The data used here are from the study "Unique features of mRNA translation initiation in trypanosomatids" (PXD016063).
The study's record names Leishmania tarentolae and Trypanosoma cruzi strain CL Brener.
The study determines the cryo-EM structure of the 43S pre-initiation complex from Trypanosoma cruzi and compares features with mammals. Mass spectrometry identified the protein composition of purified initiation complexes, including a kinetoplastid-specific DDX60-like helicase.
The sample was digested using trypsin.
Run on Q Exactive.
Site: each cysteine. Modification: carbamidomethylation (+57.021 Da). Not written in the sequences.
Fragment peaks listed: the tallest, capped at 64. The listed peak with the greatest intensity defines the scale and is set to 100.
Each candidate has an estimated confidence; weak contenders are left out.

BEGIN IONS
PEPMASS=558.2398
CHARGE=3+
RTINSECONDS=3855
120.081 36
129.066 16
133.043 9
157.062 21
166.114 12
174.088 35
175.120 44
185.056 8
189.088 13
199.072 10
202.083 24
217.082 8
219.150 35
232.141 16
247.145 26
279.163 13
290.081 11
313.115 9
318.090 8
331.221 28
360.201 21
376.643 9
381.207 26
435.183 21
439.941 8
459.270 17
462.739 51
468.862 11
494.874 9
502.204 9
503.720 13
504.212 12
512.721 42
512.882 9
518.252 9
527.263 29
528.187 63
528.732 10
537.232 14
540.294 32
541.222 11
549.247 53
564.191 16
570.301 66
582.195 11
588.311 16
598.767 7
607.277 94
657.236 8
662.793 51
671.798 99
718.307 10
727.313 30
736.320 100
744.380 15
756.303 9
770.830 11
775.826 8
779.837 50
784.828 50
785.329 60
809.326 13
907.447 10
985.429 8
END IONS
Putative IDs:
- NSEECEYGFPERR, 99%
PTMs: only the fixed ones
Chemical formula: C69H101N21O26S
Mass error: +1.7 ppm
Matched intensity: 55%
Backbone bonds with an ion: 10 of 12
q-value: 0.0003
Protein match: Activated protein kinase C receptor homolog (Tc00.1047053511211.120, Q4DTN2)
Location: 50-62
Protein's organism: Trypanosoma cruzi
Order not fixed by the main ion series: G8-F9, P10-E11
Fragment assignments: 175.120 y1, 331.221 y2, 166.114 y2^2, 279.163 y4^2, 381.207 y6^2, 462.739 y7^2, 527.263 y8^2, 607.277 y9^2, 671.798 y10^2, 736.320 y11^2, 779.837 y12^2, 202.083 b2, 540.294 y4-NH3, 744.380 y6-NH3, 907.447 y7-NH3, 518.252 y8-H2O^2, 598.767 y9-NH3^2, 662.793 y10-H2O^2, 727.313 y11-H2O^2, 770.830 y12-H2O^2, 185.056 b2-NH3, 313.115 b3-H2O, 174.088 a2, 189.088 int(SE-CO), 199.072 int(SE-H2O), 217.082 int(SE), 290.081 int(EC), 120.081 imm F, 133.043 imm C(cam)